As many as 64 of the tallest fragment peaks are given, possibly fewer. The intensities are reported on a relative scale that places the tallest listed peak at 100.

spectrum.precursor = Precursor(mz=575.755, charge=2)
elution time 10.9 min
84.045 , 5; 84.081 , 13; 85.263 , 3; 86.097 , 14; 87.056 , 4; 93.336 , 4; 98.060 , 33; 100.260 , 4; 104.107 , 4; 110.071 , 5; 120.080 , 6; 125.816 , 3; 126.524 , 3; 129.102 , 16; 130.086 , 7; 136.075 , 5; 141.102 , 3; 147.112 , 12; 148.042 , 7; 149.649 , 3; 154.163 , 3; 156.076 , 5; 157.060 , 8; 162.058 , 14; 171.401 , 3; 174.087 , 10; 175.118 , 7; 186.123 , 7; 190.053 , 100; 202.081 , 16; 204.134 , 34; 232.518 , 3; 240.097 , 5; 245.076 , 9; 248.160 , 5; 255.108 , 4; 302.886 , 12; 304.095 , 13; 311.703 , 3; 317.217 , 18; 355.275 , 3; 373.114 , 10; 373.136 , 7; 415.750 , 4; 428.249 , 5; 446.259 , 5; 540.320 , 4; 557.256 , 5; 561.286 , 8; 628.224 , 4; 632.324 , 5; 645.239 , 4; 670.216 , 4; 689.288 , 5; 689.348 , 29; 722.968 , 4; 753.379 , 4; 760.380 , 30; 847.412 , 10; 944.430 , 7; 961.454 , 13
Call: (ac)-M(ox)NSAGADEIGK
Assignment confidence: very strong, 99%
Competing matches: none in contention
Modifications: acetylation on the N-terminus and oxidation on M1 | Explained intensity: 70% | Bond coverage: 10 of 10 | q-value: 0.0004 | Protein: DAZ-associated protein 1 (Dazap1, Q9JII5) | Position in protein: 1-11 | Measured neutral mass: 1149.495 Da | Order taken from the database: none
Peak assignments:
immonium E-H2O 84.045
immonium K-NH3 84.081
immonium L/I 86.097
immonium N 87.056
y(1)-H2O 129.102
y(1)-NH3 130.086
y(1) 147.112
a(1) 162.058
int. NS-CO 174.087
y(2)-H2O 186.123
b(1) 190.053
int. NS 202.081
y(2) 204.134
b(2)-CH4SO 240.097
int. DE 245.076
b(2) 304.095
y(3) 317.217
b(3)-H2O 373.114
int. GADE 373.136
y(4)-H2O 428.249
y(4) 446.259
y(5) 561.286
y(6) 632.324
y(7) 689.348
y(8) 760.380
y(9) 847.412
y(10)-NH3 944.430
y(10) 961.454

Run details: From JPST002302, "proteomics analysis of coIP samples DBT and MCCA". Organism(s): Mus musculus. Sample details: treatment: anti-DBT antibody pull-down. Peptides were produced with trypsin as the protease. For these measurements the instrument was Q Exactive and fragmentation was done by HCD.